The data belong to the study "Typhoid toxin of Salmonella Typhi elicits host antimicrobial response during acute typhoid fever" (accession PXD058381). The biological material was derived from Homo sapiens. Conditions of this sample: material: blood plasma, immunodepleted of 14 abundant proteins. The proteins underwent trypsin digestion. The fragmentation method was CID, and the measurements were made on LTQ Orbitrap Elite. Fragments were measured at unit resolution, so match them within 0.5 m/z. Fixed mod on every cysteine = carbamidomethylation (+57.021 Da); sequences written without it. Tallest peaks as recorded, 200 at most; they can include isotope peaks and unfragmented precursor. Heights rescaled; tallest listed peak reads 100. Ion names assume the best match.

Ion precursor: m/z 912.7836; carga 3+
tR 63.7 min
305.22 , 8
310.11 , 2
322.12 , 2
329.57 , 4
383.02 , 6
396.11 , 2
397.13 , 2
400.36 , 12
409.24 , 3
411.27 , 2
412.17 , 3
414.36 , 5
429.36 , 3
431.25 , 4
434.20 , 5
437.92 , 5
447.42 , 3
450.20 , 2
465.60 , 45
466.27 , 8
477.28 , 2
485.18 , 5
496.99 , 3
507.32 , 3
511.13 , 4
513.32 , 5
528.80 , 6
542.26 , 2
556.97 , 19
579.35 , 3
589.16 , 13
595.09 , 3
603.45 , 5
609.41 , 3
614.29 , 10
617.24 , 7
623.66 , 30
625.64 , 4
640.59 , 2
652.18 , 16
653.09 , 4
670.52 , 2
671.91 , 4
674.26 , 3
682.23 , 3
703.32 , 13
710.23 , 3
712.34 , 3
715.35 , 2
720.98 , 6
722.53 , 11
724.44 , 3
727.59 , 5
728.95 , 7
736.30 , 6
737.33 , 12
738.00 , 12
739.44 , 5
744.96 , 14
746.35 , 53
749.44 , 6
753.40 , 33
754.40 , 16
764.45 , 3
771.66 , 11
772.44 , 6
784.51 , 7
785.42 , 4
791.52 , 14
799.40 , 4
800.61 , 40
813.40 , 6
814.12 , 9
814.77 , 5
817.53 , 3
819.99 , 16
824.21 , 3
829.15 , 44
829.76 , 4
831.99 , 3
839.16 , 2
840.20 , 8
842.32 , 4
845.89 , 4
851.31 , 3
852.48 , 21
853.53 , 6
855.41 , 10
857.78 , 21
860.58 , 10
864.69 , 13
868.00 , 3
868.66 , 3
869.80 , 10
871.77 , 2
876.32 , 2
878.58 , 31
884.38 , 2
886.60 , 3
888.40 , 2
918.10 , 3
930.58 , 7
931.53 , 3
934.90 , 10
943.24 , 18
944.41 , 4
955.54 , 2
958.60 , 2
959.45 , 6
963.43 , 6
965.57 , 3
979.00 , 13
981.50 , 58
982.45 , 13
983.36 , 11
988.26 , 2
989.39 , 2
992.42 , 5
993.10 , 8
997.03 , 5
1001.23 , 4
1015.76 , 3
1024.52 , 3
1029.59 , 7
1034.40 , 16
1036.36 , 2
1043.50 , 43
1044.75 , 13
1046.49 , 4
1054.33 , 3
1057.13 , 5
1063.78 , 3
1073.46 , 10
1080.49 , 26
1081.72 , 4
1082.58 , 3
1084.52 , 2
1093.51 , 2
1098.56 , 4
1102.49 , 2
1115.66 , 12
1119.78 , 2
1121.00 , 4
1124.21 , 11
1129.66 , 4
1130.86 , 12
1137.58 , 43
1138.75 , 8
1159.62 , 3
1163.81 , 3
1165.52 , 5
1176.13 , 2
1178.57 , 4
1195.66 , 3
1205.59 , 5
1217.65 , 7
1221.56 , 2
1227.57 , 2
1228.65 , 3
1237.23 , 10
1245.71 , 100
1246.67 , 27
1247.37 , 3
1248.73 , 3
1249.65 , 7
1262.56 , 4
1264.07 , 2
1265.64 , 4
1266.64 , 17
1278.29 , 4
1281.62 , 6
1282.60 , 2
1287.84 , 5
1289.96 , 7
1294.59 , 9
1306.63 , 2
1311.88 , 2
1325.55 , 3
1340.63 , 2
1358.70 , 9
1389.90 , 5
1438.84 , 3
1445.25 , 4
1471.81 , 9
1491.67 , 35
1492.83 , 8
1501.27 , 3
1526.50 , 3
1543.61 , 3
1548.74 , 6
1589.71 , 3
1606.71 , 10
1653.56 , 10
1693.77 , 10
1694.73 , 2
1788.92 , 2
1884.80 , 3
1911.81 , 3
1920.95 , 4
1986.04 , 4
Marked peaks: 652.18 = y(5), 753.40 = y(6), 852.48 = y(7), 981.50 = y(8), 1080.49 = y(9), 1137.58 = y(10), 1265.64 = y(11), 1491.67 = y(13), 746.35 = y(13)++, 1606.71 = y(14), 1693.77 = y(15), 1115.66 = y(20)++, 322.12 = b(2), 507.32 = b(4), 703.32 = b(6), 817.53 = b(7), 930.58 = b(8), 465.60 = b(8)++, 1130.86 = b(10), 1245.71 = b(11), 1471.81 = b(13), 800.61 = b(14)++, 829.15 = b(15)++, 878.58 = b(16)++, 1884.80 = b(17), 943.24 = b(17)++, 737.33 = y(13)-H2O++, 305.22 = b(2)-NH3, 791.52 = b(14)-H2O++, 819.99 = b(15)-H2O++, 869.80 = b(16)-H2O++ or b(16)-NH3++, 1043.50 = b(9) or b(19)++, 653.09 = y(5) 13C, 754.40 = y(6) 13C, 853.53 = y(7) 13C, 931.53 = b(8) 13C, 982.45 = y(8) 13C, 1138.75 = y(10) 13C, 1246.67 = b(11) 13C, 1492.83 = y(13) 13C, 1694.73 = y(15) 13C
Interpretation: [Formyl]-HRQGPVNLLSDPEQGVEVTGQYER, likely